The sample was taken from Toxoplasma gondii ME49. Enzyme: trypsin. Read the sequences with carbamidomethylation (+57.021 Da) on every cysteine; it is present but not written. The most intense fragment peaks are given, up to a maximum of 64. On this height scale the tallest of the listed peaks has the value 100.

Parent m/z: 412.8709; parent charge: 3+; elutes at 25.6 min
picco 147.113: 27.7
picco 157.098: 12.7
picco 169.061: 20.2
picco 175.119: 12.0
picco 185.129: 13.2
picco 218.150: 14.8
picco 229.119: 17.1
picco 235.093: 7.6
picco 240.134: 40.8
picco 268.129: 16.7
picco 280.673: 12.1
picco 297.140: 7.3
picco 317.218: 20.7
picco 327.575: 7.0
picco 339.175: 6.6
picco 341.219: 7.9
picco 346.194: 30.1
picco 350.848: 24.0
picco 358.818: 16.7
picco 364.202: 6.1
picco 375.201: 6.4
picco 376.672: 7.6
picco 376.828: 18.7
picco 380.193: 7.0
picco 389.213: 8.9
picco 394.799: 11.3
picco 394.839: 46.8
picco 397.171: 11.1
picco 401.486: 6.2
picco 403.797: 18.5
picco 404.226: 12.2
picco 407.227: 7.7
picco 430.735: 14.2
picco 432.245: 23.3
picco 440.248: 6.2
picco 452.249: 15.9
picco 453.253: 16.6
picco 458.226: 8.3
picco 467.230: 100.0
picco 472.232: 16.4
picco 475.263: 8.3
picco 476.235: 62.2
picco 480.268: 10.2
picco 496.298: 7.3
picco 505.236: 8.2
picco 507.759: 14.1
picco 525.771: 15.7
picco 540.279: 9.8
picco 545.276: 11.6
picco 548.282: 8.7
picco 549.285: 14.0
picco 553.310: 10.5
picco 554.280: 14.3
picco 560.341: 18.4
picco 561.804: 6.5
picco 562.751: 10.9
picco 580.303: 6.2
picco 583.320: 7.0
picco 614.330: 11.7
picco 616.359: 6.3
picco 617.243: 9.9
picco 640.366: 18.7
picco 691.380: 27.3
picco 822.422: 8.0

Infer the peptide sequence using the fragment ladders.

The precursor has m/z 412.8709 and charge 3+, which gives a neutral mass of 1235.591 Da.

Here is the y series, read from the C-terminus and starting from water plus a proton (19.018):
y1 147.113: +128.095 = K
y2 218.150: +71.037 = A
y3 317.218: +99.068 = V
y4 432.245: +115.027 = D
y5 560.341: +128.096 = K
y6 691.380: +131.039 = M
y7 822.422: +131.042 = M
MH+ exceeds the last y ion by 414.18, corresponding to an unassigned stretch

Combined: <414.18>MMKDVAK. These steps give only the mass of each gap.

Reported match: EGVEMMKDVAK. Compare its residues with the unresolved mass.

414.18 = EGVE (calculated 414.175)
Total: 1235.589 Da calculated, 1235.591 Da from the precursor.

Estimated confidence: 99%
Ion assignments: 467.230 [y8-H2O^2] | 476.235 [y8^2] | 346.194 [y6^2] | 147.113 [y1] | 691.380 [y6] | 350.848 [y9^3] | 432.245 [y4] | 317.218 [y3] | 169.061 [b2-H2O] | 560.341 [y5] | 229.119 [VE internal] | 268.129 [b3-H2O] | 525.771 [y9^2] | 218.150 [y2] | 554.280 [y10^2] | 157.098 [GV internal] | 280.673 [y5^2] | 545.276 [y10-H2O^2] | 397.171 [b4-H2O] | 822.422 [y7]